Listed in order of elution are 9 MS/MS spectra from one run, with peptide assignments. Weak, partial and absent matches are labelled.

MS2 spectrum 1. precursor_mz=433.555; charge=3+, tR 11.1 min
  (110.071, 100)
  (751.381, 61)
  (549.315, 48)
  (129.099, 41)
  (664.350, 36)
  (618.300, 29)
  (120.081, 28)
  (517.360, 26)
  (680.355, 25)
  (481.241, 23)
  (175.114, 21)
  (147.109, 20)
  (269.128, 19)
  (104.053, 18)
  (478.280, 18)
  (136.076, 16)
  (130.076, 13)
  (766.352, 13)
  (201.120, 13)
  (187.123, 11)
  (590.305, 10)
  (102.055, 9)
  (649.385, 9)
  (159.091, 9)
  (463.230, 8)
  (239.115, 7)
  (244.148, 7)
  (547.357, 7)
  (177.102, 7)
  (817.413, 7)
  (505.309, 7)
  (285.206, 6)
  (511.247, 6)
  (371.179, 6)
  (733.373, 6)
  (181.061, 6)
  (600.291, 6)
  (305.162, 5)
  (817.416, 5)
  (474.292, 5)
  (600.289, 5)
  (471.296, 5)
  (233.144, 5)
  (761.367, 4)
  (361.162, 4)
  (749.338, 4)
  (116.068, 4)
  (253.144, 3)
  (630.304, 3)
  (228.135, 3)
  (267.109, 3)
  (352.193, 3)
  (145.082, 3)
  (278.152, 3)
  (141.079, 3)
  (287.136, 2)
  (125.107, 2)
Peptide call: HTLEHMAGVFR picked at isotope +1
Reliability: 99%
Matched intensity: 46%
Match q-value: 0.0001
Fragment matches: 102.055 (immonium E), 104.053 (immonium M), 110.071 (immonium H), 120.081 (immonium F), 228.135 (internal AGV), 239.115 (b2), 267.109 (internal EH), 305.162 (y2-NH3), 352.193 (b3), 463.230 (b4-H2O), 478.280 (y4), 481.241 (b4), 549.315 (y5), 590.305 (a5), 600.289 (b5-H2O), 618.300 (b5), 680.355 (y6), 749.338 (b6), 817.413 (y7)

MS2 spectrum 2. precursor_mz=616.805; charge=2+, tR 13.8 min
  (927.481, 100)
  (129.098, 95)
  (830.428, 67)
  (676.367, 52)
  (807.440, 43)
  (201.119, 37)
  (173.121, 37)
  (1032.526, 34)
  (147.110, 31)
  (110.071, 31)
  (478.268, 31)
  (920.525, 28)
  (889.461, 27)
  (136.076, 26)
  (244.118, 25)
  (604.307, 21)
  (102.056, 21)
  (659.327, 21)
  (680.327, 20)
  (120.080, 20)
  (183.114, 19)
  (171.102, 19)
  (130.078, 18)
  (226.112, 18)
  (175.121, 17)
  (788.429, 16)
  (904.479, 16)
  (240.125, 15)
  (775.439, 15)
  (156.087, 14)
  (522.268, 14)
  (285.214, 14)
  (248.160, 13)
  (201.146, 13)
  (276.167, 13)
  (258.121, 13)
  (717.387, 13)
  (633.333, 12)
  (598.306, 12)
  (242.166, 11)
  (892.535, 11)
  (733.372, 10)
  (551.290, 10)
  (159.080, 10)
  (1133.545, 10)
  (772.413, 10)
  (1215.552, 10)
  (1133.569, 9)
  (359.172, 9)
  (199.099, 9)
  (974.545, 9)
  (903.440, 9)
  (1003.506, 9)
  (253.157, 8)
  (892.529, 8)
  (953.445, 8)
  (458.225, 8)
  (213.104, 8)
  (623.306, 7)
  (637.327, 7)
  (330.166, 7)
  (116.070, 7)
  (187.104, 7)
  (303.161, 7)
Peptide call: VTEMIHGFGGGK
Reliability: 90%
Matched intensity: 17%
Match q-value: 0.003
Fragment matches: 102.056 (immonium E), 110.071 (immonium H), 120.080 (immonium F), 183.114 (b2-H2O), 187.104 (y2-NH3), 201.119 (b2), 330.166 (b3), 458.225 (b8^2+), 522.268 (y6), 659.327 (y7), 772.413 (y8), 903.440 (y9), 1133.545 (y11)

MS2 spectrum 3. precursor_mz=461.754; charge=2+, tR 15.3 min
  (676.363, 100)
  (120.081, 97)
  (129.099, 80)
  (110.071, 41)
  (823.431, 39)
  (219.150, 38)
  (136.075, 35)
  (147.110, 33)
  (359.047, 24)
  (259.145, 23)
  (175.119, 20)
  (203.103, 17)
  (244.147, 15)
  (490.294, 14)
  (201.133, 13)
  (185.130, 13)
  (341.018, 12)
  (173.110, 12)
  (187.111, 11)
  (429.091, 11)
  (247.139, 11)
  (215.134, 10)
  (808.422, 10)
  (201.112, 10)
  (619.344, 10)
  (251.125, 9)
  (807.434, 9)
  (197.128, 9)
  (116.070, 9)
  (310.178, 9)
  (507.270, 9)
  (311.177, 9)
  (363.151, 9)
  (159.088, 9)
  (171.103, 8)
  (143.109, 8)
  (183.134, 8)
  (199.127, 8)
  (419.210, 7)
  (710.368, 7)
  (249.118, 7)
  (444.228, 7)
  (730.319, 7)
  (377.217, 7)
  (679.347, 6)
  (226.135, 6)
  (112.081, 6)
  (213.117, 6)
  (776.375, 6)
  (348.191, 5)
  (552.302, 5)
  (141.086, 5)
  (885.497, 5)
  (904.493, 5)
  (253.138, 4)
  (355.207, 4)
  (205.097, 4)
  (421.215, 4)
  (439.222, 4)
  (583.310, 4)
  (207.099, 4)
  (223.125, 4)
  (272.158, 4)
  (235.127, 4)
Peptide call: VFGEITTR
Reliability: 99%
Matched intensity: 36%
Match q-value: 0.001
Fragment matches: 120.081 (immonium F), 175.119 (y1), 219.150 (a2), 247.139 (b2), 310.178 (y5^2+), 377.217 (y3), 490.294 (y4), 619.344 (y5), 676.363 (y6), 823.431 (y7)

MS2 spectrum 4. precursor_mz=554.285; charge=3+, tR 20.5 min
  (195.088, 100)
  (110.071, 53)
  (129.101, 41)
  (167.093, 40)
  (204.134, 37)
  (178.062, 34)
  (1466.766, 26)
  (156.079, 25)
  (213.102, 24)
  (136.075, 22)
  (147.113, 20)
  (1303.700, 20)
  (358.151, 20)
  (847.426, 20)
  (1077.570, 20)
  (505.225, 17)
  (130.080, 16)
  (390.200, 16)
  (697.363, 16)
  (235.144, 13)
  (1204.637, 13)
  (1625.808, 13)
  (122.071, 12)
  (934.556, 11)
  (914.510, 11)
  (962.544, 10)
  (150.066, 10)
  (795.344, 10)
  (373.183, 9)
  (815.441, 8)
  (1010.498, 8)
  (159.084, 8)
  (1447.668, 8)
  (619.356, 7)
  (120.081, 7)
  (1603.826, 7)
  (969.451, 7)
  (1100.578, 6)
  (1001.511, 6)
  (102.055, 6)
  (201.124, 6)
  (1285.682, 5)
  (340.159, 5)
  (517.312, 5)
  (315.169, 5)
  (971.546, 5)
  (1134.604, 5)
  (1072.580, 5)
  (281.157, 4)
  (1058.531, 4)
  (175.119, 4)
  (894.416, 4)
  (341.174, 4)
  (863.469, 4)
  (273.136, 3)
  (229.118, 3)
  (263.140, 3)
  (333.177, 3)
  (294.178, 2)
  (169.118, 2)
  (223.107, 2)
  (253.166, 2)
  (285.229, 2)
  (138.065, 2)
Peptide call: GHYVSLRPFVN[Deamidated]GEGK
Reliability: 90%
Matched intensity: 57%
Fragment matches: 102.055 (immonium E), 110.071 (immonium H), 120.081 (immonium F), 129.101 (y1-H2O), 136.075 (immonium Y), 147.113 (y1), 167.093 (y3^2+), 195.088 (b2), 201.124 (internal SL), 204.134 (y2), 235.144 (internal YV-CO), 263.140 (internal YV), 315.169 (y3-H2O), 333.177 (y3), 358.151 (b3), 390.200 (y4), 505.225 (y5), 1100.578 (y10-NH3), 1204.637 (y11), 1285.682 (y12-H2O), 1303.700 (y12), 1466.766 (y13), 1603.826 (y14)

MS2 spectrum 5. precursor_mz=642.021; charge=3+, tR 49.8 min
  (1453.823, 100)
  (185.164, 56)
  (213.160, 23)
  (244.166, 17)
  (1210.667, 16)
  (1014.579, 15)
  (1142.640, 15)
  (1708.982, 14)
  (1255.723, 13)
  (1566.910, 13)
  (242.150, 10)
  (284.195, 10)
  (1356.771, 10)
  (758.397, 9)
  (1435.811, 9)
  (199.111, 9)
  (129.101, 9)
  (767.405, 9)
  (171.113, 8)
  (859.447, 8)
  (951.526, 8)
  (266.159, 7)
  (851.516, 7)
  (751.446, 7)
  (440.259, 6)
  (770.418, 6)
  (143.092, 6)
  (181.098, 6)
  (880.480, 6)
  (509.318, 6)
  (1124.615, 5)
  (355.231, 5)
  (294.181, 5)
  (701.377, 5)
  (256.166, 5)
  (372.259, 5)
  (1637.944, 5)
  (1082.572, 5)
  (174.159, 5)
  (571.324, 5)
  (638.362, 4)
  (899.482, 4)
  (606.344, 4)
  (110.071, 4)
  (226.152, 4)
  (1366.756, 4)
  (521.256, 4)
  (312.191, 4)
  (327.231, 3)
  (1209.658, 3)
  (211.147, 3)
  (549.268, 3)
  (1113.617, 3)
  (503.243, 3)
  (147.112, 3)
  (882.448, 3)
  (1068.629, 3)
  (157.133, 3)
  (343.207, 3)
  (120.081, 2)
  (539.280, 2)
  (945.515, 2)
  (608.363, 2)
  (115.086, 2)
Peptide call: GERPDVIIAITGGGMIPAR picked at isotope +1
Reliability: 90%
Matched intensity: 7%
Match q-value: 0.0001
Fragment matches: 343.207 (y3), 701.377 (y7), 758.397 (y8), 767.405 (b7), 859.447 (y9), 951.526 (b9)

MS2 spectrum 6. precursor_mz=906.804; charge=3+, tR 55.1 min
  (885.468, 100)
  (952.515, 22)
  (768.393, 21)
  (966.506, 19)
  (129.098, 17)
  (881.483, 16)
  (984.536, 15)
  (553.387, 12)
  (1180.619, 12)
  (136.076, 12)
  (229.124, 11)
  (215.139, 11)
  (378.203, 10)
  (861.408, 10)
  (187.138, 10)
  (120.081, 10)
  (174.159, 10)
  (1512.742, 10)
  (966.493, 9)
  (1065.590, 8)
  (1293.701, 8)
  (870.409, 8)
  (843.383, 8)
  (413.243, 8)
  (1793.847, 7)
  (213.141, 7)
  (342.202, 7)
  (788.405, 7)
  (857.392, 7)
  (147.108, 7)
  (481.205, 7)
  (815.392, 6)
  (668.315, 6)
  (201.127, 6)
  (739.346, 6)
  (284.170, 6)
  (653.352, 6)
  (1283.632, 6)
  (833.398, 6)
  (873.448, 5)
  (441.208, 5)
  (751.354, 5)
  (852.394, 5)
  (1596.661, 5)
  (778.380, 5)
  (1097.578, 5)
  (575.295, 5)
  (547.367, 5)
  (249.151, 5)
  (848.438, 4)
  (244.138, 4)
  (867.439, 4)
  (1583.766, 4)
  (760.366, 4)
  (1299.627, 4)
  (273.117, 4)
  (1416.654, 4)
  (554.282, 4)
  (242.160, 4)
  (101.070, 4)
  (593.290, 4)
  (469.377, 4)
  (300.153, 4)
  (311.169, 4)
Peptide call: TIYISGQIGMDPASGQLVPGGVVEEAK picked at isotope +2
Reliability: 60%
Fragment matches: 101.070 (immonium Q), 136.076 (immonium Y), 201.127 (y2-NH3), 215.139 (b2), 273.117 (internal SGQ), 311.169 (internal VPGG), 378.203 (b3), 441.208 (internal PASGQ), 885.468 (y9), 984.536 (y10)

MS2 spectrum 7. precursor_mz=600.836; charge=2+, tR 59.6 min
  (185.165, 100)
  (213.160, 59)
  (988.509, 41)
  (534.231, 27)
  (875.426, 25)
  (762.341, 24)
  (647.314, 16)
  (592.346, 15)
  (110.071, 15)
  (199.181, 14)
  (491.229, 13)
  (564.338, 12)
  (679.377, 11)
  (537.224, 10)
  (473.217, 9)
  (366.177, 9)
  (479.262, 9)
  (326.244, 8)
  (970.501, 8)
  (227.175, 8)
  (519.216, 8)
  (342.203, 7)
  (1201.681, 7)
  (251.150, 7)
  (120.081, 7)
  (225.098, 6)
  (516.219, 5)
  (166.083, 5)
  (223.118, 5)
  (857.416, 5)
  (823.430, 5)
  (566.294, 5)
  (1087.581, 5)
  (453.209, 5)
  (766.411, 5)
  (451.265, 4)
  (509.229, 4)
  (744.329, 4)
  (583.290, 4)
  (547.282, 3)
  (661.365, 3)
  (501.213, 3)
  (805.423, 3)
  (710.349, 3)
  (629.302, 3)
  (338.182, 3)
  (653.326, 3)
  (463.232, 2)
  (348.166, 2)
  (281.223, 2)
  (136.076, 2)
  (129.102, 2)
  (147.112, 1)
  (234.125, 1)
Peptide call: LVLLDLHSSGF
Reliability: 99%
Matched intensity: 73%
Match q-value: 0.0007
Fragment matches: 110.071 (immonium H), 120.081 (immonium F), 185.165 (a2), 199.181 (internal LL-CO), 213.160 (b2), 225.098 (internal HS), 227.175 (internal LL), 251.150 (internal LH), 326.244 (b3), 338.182 (internal LHS), 342.203 (internal LLD), 366.177 (internal DLH), 453.209 (internal DLHS), 479.262 (internal LDLH), 516.219 (y5-H2O), 534.231 (y5), 629.302 (y6-H2O), 647.314 (y6), 744.329 (y7-H2O), 762.341 (y7), 857.416 (y8-H2O), 875.426 (y8), 970.501 (y9-H2O), 988.509 (y9), 1087.581 (y10)

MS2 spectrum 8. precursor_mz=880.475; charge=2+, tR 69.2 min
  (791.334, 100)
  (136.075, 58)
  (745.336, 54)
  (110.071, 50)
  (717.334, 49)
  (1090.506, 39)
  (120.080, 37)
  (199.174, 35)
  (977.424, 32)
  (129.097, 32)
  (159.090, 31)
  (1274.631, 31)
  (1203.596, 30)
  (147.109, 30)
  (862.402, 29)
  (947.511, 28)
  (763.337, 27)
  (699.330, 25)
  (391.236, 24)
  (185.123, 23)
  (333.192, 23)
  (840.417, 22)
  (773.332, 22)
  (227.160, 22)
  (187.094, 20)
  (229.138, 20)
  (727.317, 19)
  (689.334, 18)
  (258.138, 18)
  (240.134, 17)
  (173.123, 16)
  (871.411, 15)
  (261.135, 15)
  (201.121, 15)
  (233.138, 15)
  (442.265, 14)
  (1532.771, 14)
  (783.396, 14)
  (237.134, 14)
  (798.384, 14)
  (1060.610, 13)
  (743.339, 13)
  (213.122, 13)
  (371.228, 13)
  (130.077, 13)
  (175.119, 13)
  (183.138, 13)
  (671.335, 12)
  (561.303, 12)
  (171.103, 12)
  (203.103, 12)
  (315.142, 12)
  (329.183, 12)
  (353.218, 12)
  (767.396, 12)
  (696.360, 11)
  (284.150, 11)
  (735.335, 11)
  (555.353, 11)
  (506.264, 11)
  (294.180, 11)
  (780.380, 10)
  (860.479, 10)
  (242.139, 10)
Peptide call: ILGSLALIDDGELDWK picked at isotope +2
Reliability: 90%
Competing matches: ILGSIALIDDGELDWK picked at isotope +2 (confidence 10%)
The I/L forms fit the peaks equally well.
Matched intensity: 19%
Fragment matches (first sequence): 159.090 (immonium W), 333.192 (y2), 353.218 (b4-H2O), 371.228 (b4), 555.353 (b6), 561.303 (y4), 862.402 (y7), 977.424 (y8), 1090.506 (y9), 1203.596 (y10), 1274.631 (y11)

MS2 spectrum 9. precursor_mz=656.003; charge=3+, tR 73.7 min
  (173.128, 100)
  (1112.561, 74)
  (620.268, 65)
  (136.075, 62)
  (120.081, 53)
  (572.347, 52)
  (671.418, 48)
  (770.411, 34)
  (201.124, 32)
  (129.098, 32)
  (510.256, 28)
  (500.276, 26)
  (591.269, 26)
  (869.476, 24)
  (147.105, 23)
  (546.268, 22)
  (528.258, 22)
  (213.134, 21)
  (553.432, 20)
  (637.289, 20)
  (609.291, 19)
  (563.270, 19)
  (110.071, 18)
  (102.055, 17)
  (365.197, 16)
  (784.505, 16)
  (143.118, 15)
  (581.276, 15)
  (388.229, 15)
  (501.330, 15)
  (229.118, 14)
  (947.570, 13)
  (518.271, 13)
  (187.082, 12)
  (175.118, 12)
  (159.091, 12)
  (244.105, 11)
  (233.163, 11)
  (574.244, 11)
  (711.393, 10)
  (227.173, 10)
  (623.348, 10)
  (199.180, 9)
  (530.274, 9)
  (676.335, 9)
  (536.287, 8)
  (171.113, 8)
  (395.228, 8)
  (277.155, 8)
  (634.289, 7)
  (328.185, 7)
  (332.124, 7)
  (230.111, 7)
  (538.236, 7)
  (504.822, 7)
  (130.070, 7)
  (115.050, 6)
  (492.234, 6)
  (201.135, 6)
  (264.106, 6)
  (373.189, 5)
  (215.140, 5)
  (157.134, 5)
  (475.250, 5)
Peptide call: WDGVNM[Oxidation]DALYLVAIVNR picked at isotope +1
Reliability: 85%
Competing matches: W[Oxidation]DGVNMDALYLVAIVNR picked at isotope +1 (confidence 5%)
These differ only in where the modification sits.
Matched intensity: 19%
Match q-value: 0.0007
Fragment matches (first sequence): 136.075 (immonium Y), 159.091 (immonium W), 175.118 (y1), 388.229 (y3), 536.287 (y14^3+), 572.347 (y5), 671.418 (y6), 784.505 (y7), 947.570 (y8)

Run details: Proteolysis: trypsin.